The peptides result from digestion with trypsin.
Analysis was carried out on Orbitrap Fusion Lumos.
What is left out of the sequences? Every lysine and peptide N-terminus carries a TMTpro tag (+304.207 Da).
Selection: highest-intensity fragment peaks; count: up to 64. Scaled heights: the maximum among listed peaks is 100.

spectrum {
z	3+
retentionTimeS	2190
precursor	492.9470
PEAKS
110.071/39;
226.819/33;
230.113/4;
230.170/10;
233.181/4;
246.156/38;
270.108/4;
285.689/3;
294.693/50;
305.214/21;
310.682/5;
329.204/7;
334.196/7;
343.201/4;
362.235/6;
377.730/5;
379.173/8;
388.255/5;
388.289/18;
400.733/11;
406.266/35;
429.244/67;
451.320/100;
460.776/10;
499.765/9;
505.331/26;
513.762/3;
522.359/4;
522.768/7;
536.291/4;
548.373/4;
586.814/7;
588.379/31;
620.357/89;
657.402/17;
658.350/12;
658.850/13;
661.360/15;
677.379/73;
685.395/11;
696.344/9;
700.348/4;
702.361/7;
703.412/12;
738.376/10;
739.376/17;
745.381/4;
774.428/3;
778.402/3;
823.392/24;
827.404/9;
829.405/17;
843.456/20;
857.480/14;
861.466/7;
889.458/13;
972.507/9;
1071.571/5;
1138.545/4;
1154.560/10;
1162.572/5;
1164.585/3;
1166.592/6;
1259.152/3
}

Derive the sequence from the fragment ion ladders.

The neutral mass of the precursor (m/z 492.9470, 3+) is 1475.819 Da.

We read the y series from the C-terminus, starting from water plus a proton (19.018):
y1 451.320: +432.302 = K(+304.21)
y2 588.379: +137.059 = H
y3 703.412: +115.033 = a mass that would fit D
y5 857.480: +154.068 = a mass that would fit G + P
y6 972.507: +115.027 = D
y7 1071.571: +99.064 = V
From the last y ion to the intact peptide (MH+): 405.26 = T with the terminal +304.21

From the N-terminus, the b series, with one proton (1.007) as its origin:
b1 406.266: +405.259 = T with the terminal +304.21
b2 505.331: +99.065 = V
b3 620.357: +115.026 = D
b4 677.379: +57.022 = G
b5 774.428: +97.049 = P
b6 889.458: +115.030 = a mass that would fit D
Final b -> MH+ less water: 569.36 = a mass that would fit H + K(+304.21)

Partial sequence: TVDGP<gap 115.030>HK.

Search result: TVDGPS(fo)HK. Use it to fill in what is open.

Gap 115.030 -> S(fo) (115.027)
Peptide mass: 1475.823 Da (calculated).

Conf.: probable
Fragment matches: 110.071 H immonium | 270.108 internal-DGP | 294.693 y2^2 | 305.214 cleaved tag | 343.201 y3-H2O^2 | 400.733 y4^2 | 406.266 b1 | 429.244 y5^2 | 451.320 y1 | 505.331 b2 | 513.762 b7^2 | 536.291 y7^2 | 588.379 y2 | 620.357 b3 | 677.379 b4 | 685.395 y3-H2O | 703.412 y3 | 774.428 b5 | 857.480 y5 | 861.466 a6 | 889.458 b6 | 972.507 y6 | 1071.571 y7